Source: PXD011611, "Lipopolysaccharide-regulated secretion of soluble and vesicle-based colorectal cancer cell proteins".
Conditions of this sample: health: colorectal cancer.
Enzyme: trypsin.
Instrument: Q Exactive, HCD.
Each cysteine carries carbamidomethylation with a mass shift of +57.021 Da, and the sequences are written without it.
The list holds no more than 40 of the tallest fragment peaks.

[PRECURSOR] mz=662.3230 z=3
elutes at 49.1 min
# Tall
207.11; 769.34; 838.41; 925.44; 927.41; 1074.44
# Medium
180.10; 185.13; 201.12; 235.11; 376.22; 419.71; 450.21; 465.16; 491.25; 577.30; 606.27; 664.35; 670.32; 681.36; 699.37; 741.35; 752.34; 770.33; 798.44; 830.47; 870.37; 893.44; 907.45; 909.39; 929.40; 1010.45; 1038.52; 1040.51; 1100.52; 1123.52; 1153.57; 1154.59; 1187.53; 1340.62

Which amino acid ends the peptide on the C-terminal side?
K, lysine.

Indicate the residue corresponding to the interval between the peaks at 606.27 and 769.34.
The distance between the peaks is 163.07, which fits the residue mass of tyrosine (Y), 163.06.

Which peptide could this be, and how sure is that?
{"AIQDGTIVLM[+15.9949]GTYDDGATK": "99%"}

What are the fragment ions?
180.10 → y4-NH3(2+)
185.13 → b2
376.22 → y4
491.25 → y5
606.27 → y6
681.36 → b7-H2O
699.37 → b7
769.34 → y7
798.44 → b8
870.37 → y8
909.39 → y9-H2O
927.41 → y9
1010.45 → y10-CH4SO
1074.44 → y10
1187.53 → y11

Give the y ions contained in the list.
y4, y5, y6, y7, y8, y9, y10 and y11.

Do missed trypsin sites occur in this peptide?
There are none.

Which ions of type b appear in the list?
b2, b7 and b8.

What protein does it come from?
Protein FAM3C (FAM3C, Q92520), residues 138 to 156.